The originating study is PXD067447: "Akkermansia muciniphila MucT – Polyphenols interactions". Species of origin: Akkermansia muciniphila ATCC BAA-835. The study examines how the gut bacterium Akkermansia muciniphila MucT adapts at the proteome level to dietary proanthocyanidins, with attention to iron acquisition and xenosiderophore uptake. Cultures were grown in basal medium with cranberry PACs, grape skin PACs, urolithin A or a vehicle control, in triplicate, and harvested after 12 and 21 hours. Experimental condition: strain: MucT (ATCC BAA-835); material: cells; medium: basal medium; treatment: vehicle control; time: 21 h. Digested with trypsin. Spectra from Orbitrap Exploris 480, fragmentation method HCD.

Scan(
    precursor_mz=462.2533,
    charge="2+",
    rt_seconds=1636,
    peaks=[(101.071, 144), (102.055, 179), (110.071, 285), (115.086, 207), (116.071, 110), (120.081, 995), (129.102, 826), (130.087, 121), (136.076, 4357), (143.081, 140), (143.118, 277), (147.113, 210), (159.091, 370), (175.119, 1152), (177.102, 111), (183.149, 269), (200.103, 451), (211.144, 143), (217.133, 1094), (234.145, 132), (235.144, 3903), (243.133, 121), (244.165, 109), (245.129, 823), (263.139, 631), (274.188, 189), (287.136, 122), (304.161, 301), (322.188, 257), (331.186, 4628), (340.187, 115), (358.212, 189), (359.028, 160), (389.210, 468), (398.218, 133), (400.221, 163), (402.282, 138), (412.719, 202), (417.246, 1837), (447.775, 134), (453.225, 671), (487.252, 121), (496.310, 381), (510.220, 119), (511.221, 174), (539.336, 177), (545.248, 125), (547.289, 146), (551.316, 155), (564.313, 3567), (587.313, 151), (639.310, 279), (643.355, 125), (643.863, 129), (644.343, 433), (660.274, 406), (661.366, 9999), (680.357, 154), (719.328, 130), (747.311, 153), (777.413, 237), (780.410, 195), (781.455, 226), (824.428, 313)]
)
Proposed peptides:
- VYPFIER (0.99)
Theoretical neutral mass: 922.4913 Da; Mass error: +0.9 ppm; Bond coverage: 6 of 6; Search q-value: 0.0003; Source protein: Aminoglycoside phosphotransferase domain-containing protein (Amuc_0030, B2UL88); Organism: Akkermansia muciniphila; Measured neutral mass: 922.492 Da
Matched peaks: imm E (102.055), imm F (120.081), imm Y (136.076), y1 (175.119), a2 (235.144), int(IE) (243.133), b2-H2O (245.129), b2 (263.139), y2-NH3 (287.136), y2 (304.161), y5++ (331.186), int(PFI) (358.212), y3-NH3 (400.221), y6++ (412.719), y3 (417.246), int(PFIE) (487.252), y4-NH3 (547.289), y4 (564.313), y5-H2O (643.355), y5-NH3 (644.343), y5 (661.366), y6 (824.428)